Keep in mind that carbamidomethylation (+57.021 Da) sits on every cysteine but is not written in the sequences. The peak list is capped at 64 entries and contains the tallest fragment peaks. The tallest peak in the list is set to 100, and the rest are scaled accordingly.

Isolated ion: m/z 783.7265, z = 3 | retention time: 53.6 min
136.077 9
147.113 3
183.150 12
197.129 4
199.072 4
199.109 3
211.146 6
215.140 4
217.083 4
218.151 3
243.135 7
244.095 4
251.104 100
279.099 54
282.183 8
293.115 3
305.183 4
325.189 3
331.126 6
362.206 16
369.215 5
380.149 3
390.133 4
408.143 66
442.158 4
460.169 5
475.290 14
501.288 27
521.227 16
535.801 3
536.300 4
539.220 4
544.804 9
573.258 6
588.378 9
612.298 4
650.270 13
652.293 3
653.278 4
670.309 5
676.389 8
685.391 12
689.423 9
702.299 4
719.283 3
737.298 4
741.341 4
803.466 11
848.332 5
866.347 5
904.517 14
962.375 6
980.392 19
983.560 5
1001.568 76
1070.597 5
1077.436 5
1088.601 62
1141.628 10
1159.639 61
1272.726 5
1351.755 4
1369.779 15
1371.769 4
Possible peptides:
1. DYEIESQ[+0.9840]NPLASPTNTLLGSAK | 95%
Mods: deamidation on Q7
Elemental formula: C101H161N25O39
Calculated monoisotopic mass: 2348.1384 Da
Precursor error: +8.2 ppm
Cleavages seen: 20 of 21
Protein: FMR1-interacting protein NUFIP2 (NUFIP2, Q7Z417)
Location: 618-639
Taxon: Homo sapiens
Order not fixed by the main ion series: D1-Y2
Ion assignments:
m/z 147.113: y1+
m/z 218.151: y2+
m/z 305.183: y3+
m/z 362.206: y4+
m/z 475.290: y5+
m/z 588.378: y6+
m/z 689.423: y7+
m/z 803.466: y8+
m/z 904.517: y9+
m/z 1001.568: y10+
m/z 501.288: y10++
m/z 1088.601: y11+
m/z 544.804: y11++
m/z 1159.639: y12+
m/z 1272.726: y13+
m/z 1369.779: y14+
m/z 685.391: y14++
m/z 279.099: b2+
m/z 408.143: b3+
m/z 521.227: b4+
m/z 650.270: b5+
m/z 737.298: b6+
m/z 866.347: b7+
m/z 980.392: b8+
m/z 1077.436: b9+
m/z 983.560: y10-H2O+
m/z 1070.597: y11-H2O+
m/z 535.801: y11-H2O++
m/z 1141.628: y12-H2O+
m/z 1351.755: y14-H2O+
m/z 676.389: y14-H2O++
m/z 390.133: b3-H2O+
m/z 848.332: b7-H2O+
m/z 962.375: b8-H2O+
m/z 251.104: a2+
m/z 380.149: a3+
m/z 183.150: int PL-CO
m/z 197.129: int TL-H2O
m/z 199.072: int ES-H2O
m/z 199.109: int PT
m/z 211.146: int PL
m/z 215.140: int TL
m/z 217.083: int ES
m/z 243.135: int EI
m/z 244.095: int Q[+0.9840]N
m/z 282.183: int PLA
m/z 293.115: int YE
m/z 325.189: int NPL
m/z 331.126: int SQ[+0.9840]N
m/z 369.215: int PLAS
m/z 460.169: int ESQ[+0.9840]N
m/z 136.077: imm. Y
m/z 536.300: y11-H2O++ isotope

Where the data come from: Biological source: Homo sapiens. enzyme=trypsin. The fragments were produced by HCD.